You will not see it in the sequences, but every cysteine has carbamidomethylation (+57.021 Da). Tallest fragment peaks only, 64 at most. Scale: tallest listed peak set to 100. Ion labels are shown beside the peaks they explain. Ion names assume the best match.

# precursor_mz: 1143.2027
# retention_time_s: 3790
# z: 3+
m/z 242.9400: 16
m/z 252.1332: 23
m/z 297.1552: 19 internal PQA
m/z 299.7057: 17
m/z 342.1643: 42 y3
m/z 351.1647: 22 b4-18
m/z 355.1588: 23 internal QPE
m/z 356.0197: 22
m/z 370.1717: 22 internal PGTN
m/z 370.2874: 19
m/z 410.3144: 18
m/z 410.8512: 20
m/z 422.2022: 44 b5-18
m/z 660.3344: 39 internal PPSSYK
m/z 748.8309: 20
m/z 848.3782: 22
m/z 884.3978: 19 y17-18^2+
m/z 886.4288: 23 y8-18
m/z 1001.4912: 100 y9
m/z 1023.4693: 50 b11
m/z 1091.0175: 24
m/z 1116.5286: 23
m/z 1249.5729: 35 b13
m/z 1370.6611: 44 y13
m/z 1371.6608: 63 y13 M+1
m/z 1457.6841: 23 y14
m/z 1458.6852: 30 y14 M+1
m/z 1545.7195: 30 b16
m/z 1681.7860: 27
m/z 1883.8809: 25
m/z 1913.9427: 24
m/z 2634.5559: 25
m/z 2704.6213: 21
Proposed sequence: EPAAASSPSPQPEPQAPEQASPGTNPPSSYKPEP, 60%
Observed mass: 3426.586 Da

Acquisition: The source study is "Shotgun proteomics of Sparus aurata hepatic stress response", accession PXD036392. Derived from Sparus aurata. Enzyme used for proteolysis: trypsin. The instrument in this experiment was Q Exactive.